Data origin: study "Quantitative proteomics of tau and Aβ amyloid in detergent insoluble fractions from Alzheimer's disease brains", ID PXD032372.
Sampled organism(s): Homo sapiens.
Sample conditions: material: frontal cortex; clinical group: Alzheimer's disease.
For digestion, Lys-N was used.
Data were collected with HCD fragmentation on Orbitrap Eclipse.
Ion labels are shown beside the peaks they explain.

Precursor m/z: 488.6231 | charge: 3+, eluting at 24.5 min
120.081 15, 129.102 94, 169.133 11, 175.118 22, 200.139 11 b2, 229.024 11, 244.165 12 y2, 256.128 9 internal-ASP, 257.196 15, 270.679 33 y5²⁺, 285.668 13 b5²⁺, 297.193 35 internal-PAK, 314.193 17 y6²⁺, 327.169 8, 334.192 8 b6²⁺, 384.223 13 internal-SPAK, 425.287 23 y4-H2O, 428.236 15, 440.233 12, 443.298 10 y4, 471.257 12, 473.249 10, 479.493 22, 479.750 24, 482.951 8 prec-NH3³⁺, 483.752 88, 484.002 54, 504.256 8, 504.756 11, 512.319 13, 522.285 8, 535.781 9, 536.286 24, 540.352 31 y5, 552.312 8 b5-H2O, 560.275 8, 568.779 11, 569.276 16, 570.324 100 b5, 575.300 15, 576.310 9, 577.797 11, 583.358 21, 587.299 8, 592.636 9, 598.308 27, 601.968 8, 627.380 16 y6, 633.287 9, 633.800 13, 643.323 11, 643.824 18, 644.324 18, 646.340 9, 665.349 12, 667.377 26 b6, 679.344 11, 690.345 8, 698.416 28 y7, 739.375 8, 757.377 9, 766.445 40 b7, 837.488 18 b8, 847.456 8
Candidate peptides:
* KAQLEPVASPAKKP (very high, 99%)
Mass error: -2.2 ppm
Share of listed intensity explained: 37%
Backbone bonds with an ion: 8 of 13
Taxon: Homo sapiens
Neutral mass: 1462.847 Da
Order not fixed by the main ion series: K1-A2, Q3-E5, A11-K12, K13-P14